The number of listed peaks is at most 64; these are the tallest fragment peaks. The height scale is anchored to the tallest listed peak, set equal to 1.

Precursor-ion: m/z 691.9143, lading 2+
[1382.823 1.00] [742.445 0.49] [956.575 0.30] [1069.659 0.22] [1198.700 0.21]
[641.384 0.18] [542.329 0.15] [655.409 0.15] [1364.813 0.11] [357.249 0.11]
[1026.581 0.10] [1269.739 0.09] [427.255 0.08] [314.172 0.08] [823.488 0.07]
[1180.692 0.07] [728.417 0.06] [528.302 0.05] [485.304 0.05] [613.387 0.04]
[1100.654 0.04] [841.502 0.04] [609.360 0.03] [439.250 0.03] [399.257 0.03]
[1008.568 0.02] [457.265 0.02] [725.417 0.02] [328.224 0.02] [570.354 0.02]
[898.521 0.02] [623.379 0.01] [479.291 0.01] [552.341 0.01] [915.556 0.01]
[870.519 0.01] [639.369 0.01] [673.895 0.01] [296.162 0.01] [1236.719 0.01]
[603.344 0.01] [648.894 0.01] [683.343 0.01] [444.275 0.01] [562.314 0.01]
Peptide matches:
1. LAELK(+86.04)SLGQPIK - highly likely, 90%
Modifications: hydroxyisobutyrylation on K5; Theoretical neutral mass: 1381.8181 Da; Mass error: -2.9 ppm; Intensity explained: 92%; Species: Mus musculus; Neutral mass: 1381.814 Da; Residues the ladder does not order: none
Peak labels: 296.162 = b3-H2O, 314.172 = b3, 328.224 = internal LK(+86.04), 357.249 = y3, 399.257 = a4, 427.255 = b4, 439.250 = internal ELK(+86.04)-H2O, 457.265 = internal ELK(+86.04), 485.304 = y4, 528.302 = internal AELK(+86.04), 542.329 = y5, 562.314 = b10++, 613.387 = a5, 623.379 = b5-H2O, 641.384 = b5, 655.409 = y6, 725.417 = y7-NH3, 728.417 = b6, 742.445 = y7, 823.488 = b7-H2O, 841.502 = b7, 898.521 = b8, 956.575 = y8, 1008.568 = b9-H2O, 1026.581 = b9, 1069.659 = y9, 1180.692 = y10-H2O, 1198.700 = y10, 1236.719 = b11, 1269.739 = y11, 1382.823 = precursor

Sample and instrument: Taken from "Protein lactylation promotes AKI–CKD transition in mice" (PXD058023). Organism: Mus musculus. Conditions of this sample: material: kidney. The protease here was trypsin. For these measurements the instrument was timsTOF Pro. Charge deconvolution was applied to those fragments whose charge was readable.